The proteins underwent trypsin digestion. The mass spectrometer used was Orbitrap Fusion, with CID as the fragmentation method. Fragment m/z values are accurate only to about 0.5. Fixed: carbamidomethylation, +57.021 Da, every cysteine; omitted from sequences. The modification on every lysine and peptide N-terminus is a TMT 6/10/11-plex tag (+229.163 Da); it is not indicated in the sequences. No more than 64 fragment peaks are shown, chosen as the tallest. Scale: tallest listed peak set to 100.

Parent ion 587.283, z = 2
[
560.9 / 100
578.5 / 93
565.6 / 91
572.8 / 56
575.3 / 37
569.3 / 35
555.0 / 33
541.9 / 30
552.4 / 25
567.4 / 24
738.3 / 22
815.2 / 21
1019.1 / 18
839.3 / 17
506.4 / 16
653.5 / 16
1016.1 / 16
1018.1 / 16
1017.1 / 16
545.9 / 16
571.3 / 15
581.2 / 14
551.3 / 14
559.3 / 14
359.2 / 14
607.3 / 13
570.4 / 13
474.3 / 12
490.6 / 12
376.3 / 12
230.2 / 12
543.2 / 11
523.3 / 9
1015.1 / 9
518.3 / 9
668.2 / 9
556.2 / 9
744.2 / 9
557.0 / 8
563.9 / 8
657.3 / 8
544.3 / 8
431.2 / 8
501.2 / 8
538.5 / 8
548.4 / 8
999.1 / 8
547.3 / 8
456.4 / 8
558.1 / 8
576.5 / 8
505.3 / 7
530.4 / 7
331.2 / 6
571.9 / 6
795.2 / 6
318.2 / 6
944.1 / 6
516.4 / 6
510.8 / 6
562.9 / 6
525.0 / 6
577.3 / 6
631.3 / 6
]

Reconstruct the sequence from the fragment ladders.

Precursor m/z 587.283 at 2+ works out to 1172.551 Da neutral mass.

y ladder (C-terminus first), start = water + proton (19.018):
y ion 567.4: +548.4 = residues not identified by this step
y ion 668.2: +100.8 = T
y ion 815.2: +147.0 = F
Remainder from the last y ion to MH+: 358.4 = E with the terminal +229.16

Take a proton (1.007) as the start and read the b series from the N-terminus:
b1 359.2: +358.2 = E with the terminal +229.16
b2 506.4: +147.2 = F
b3 607.3: +100.9 = T
b4 738.3: +131.0 = M
b5 839.3: +101.0 = T
Interval from the last b ion to the full peptide (MH+ less H2O): 316.2 = perhaps C(+57.02) + R (order unknown)

These singly charged ions give only part of the sequence: EFTMT{316.2}.

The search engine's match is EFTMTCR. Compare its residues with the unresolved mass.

The gap of 316.2 is C(+57.02)R, calculated 316.132.
The whole peptide comes to 1172.552 Da, against 1172.551 measured.

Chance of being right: 99%
Labelled peaks:
y4	567.4
y5	668.2
y6	815.2
b1	359.2
b2	506.4
b3	607.3
b4	738.3
b5	839.3
y2-NH3	318.2
a1	331.2
p-H2O++	578.5